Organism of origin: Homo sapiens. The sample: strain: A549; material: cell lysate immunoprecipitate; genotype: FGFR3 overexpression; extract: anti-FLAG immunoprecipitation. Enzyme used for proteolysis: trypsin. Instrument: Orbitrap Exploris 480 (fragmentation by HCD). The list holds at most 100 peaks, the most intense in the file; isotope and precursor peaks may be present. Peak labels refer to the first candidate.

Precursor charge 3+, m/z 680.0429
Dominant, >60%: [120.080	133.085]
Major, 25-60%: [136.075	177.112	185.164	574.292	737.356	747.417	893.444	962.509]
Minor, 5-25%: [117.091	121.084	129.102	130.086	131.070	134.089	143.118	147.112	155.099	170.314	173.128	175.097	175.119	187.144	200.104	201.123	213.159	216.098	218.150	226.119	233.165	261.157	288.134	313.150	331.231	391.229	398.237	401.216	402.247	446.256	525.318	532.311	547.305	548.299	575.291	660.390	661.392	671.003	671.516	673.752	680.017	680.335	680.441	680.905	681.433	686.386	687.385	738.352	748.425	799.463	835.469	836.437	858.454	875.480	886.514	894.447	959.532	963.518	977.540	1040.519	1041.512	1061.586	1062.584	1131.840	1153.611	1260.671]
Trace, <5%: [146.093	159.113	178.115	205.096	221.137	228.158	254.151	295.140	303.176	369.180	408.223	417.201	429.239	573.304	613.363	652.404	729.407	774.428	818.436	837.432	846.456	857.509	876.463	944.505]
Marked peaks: 120.080 = immonium F | 121.084 = immonium F iso1 | 129.102 = y(1)-H2O | 130.086 = y(1)-NH3 | 147.112 = y(1) | 185.164 = a(2) | 200.104 = GAA internal | 201.123 = y(2)-NH3 | 213.159 = b(2) | 218.150 = y(2) | 331.231 = y(3) | 429.239 = y(4)-NH3 | 446.256 = y(4) | 547.305 = y(5) | 613.363 = b(6)-H2O | 660.390 = y(6) | 661.392 = y(6) iso1 | 729.407 = y(7)-H2O | 747.417 = y(7) | 748.425 = y(7) iso1 | 835.469 = b(8) | 858.454 = y(8)-NH3 | 875.480 = y(8) | 876.463 = y(17)-NH3++ | 944.505 = y(9)-H2O | 959.532 = b(10)-H2O | 962.509 = y(9) | 963.518 = y(9) iso1 | 977.540 = b(10) | 1061.586 = y(10) | 1062.584 = y(10) iso1 | 1260.671 = y(13)
Top candidate: VLGTFLFGAAVSQSLTDLAK, near certain
Mods: none; Error: -3.8 ppm; Backbone bonds with an ion: 13 of 19; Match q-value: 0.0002; Species: Homo sapiens; Neutral mass: 2037.107 Da; Stretches of unproven order: V1-L2, G3-F7
Another precursor seems to contribute: VTPQSLFILFGVYGDVQR (3+, m/z 680.37): 175.119 = y(1) | 303.176 = y(2) | 402.247 = y(3) | 574.292 = y(5) | 737.356 = y(6) | 893.444 = y(8)